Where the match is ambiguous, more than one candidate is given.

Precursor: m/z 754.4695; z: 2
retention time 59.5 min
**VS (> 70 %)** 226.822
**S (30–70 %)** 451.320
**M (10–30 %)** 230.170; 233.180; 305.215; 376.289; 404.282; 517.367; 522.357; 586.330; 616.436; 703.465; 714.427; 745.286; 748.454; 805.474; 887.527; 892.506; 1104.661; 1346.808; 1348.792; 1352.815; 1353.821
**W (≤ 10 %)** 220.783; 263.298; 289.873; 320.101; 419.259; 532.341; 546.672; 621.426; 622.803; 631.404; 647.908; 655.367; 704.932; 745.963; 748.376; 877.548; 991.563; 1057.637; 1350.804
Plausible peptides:
  (tmtpro)-VLVSGPAEK(tmtpro): firm, 98%
Modified residues: a TMTpro tag on the N-terminus and a TMTpro tag on K9 | Mass error: -1.5 ppm | Cleavages seen: 6 of 8 | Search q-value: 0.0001 | Protein: Glyceraldehyde-3-phosphate dehydrogenase (gapdh, Q6MP20) | Location: 116-124 | Taxon: Bdellovibrio bacteriovorus | Precursor neutral mass: 1506.924 Da
Fragment annotation:
* 451.320 = y1
* 748.454 = y4
* 805.474 = y5
* 892.506 = y6
* 1104.661 = y8
* 404.282 = b1
* 517.367 = b2
* 616.436 = b3
* 703.465 = b4
* 376.289 = a1
* 745.963 = parent-NH3²⁺
* 305.215 = intact tag
Another precursor seems to contribute: (tmtpro)-NLVQQVAK(tmtpro) (2+, m/z 754.47): y2 522.357, b2 532.341, y3 621.426, y5 877.548, b5 887.527, b7 1057.637

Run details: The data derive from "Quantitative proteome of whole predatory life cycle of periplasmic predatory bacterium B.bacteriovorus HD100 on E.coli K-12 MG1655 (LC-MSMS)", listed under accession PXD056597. The sample was sourced from Bdellovibrio bacteriovorus HD100. Sample details: strain: HD100 and K-12 MG1655; material: cell pellet; genotype: wild type; medium: Ca/HEPES buffer. Protein cleavage by trypsin. Spectrometer: Orbitrap Fusion Lumos.